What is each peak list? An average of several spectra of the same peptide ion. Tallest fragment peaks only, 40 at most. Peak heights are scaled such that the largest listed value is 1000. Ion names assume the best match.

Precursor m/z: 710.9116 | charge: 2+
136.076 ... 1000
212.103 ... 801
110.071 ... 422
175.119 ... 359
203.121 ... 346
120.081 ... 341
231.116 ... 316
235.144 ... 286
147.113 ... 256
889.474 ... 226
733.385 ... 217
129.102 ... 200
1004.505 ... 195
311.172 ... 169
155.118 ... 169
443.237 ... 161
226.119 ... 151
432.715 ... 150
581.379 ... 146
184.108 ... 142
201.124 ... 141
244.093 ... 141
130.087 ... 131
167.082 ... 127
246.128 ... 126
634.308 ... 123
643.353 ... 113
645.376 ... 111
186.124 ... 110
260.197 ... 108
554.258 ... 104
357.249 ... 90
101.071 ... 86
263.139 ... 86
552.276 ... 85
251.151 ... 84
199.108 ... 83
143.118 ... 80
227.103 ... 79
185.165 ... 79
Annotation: 147.113 -> y1, 260.197 -> y2, 212.103 -> b2, 311.172 -> b3, 432.715 -> b8++, 129.102 -> y1-H2O, 130.087 -> y1-NH3, 184.108 -> a2, 110.071 -> imm H
Match: PNVTSVEHVVVLK
Certainty: 0.90
Mods: none | Calculated monoisotopic mass: 1419.8086 Da | Explained intensity: 29% | Bonds covered: 5 of 12 | Source protein: Acetyl-coenzyme A synthetase (acs, P27550) | Organism: Escherichia coli | Stretches of unproven order: P1-N2, T4-H8

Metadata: Sample origin: Escherichia coli. Which fragmentation method? HCD.